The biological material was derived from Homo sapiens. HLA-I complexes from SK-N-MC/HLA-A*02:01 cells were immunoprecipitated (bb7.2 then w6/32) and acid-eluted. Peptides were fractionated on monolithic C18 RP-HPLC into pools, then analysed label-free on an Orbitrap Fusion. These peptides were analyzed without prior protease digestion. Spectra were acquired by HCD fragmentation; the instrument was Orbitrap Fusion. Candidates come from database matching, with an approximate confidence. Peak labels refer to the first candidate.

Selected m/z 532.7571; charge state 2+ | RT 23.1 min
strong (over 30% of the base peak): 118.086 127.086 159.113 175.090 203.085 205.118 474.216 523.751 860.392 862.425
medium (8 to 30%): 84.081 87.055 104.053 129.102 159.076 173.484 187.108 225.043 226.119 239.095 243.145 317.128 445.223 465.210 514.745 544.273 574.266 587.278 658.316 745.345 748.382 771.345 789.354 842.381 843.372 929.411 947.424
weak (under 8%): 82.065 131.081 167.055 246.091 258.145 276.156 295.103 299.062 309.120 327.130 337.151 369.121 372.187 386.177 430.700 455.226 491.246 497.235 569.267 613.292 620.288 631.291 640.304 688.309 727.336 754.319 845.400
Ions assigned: 118.086 -> y1 | 205.118 -> y2 | 276.156 -> y3 | 491.246 -> y6 | 620.288 -> y7 | 748.382 -> y8 | 862.425 -> y9 | 497.235 -> y10^2 | 203.085 -> b2 | 317.128 -> b3 | 445.223 -> b4 | 574.266 -> b5 | 631.291 -> b6 | 688.309 -> b7 | 789.354 -> b8 | 860.392 -> b9 | 430.700 -> b9^2 | 947.424 -> b10 | 474.216 -> b10^2 | 187.108 -> y2-H2O | 258.145 -> y3-H2O | 845.400 -> y9-NH3 | 771.345 -> b8-H2O | 386.177 -> b8-H2O^2 | 842.381 -> b9-H2O | 843.372 -> b9-NH3 | 929.411 -> b10-H2O | 465.210 -> b10-H2O^2 | 175.090 -> a2 | 523.751 -> precursor-H2O^2 | 131.081 -> internal GT-CO | 159.076 -> internal GT | 243.145 -> internal NK | 246.091 -> internal MN | 372.187 -> internal NKE | 84.081 -> imm K-NH3 | 87.055 -> imm N | 104.053 -> imm M
Peptide candidates:
  AMNKEGGTASV (99%)
Modifications: none
Precursor error: +2.7 ppm
Share of listed intensity explained: 72%
Cleavages seen: 10 of 10
From protein: Sterile alpha motif domain-containing protein 1 (SAMD1, Q6SPF0)
Observed mass: 1063.500 Da
Order not shown by the fragments: none